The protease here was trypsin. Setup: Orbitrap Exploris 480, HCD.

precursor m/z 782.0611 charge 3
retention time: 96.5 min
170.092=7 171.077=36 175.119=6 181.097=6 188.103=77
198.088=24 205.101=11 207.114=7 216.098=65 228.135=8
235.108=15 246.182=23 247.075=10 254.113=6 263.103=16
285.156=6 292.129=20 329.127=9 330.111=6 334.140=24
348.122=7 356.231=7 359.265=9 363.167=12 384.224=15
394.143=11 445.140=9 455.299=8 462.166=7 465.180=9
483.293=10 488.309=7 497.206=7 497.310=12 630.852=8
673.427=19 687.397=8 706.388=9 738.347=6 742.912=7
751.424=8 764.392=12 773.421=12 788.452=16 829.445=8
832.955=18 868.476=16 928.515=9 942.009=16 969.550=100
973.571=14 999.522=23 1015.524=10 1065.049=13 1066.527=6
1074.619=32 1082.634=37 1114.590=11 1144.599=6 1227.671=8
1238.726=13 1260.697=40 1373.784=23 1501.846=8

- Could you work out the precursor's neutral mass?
  2343.161 Da, the result of (m/z minus 1.00728) times 3.

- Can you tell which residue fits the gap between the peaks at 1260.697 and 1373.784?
  The gap comes to 113.087. The residue that fits is leucine or isoleucine (L/I), residue mass 113.084.

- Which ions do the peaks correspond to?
  246.18 y2; 359.27 y3; 488.31 y4; 673.43 y6; 788.45 y7; 973.57 y8; 1074.62 y9; 1260.70 y10; 630.85 y10^2; 1373.78 y11; 687.40 y11^2; 1501.85 y12; 751.42 y12^2; 832.96 y13^2; 868.48 y14^2; 942.01 y15^2; 999.52 y16^2; 1065.05 y17^2; 216.10 b2; 462.17 b4; 742.91 y12-NH3^2; 198.09 b2-H2O; 329.13 b3-H2O; 330.11 b3-NH3; 445.14 b4-NH3; 188.10 a2; 207.11 internal-AY-CO; 235.11 internal-AY; 247.08 internal-MD; 263.10 internal-DF; 292.13 internal-YQ; 334.14 internal-DFA; 348.12 internal-TMD; 363.17 internal-AYQ; 394.14 internal-MDF; 465.18 internal-MDFA; 497.21 internal-DFAY

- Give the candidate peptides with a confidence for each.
  NTMDFAYQLWTK[+57.0215]DGKEIVK - 0.90

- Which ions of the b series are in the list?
  b2 and b4.

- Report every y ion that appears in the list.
  y2, y3, y4, y6, y7, y8, y9, y10, y11, y12, y13, y14, y15, y16 and y17.

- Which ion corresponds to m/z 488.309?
  The peak at m/z 488.309 is assigned to y4, which represents the last 4 residues (EIVK), charge 1+.

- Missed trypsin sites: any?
  The count is 1, after K15.